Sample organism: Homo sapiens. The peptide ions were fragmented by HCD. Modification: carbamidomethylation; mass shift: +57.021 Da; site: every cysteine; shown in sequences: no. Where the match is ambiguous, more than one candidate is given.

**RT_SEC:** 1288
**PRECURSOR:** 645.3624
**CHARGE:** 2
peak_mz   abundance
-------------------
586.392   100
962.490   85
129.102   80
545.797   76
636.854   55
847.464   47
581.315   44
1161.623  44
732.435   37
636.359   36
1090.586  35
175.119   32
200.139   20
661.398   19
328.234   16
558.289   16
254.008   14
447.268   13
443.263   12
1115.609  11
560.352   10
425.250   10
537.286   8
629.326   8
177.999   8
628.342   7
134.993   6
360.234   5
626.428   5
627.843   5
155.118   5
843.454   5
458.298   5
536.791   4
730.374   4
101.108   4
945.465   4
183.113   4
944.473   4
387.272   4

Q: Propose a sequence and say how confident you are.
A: KAKDDATLSGKR (confident, 99%)

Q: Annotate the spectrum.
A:
- a1, 101.108
- y1, 175.119
- b2-NH3, 183.113
- b2, 200.139
- b3, 328.234
- y3, 360.234
- b4-H2O, 425.250
- b4, 443.263
- y4, 447.268
- y10-H2O 2+, 536.791
- y10-NH3 2+, 537.286
- y10 2+, 545.797
- b5, 558.289
- y5, 560.352
- y11 2+, 581.315
- b6, 629.326
- precursor-H2O 2+, 636.359
- precursor-NH3 2+, 636.854
- y6, 661.398
- b7, 730.374
- y7, 732.435
- b8, 843.454
- y8, 847.464
- y9-H2O, 944.473
- y9-NH3, 945.465
- y9, 962.490
- y10, 1090.586
- b11, 1115.609
- y11, 1161.623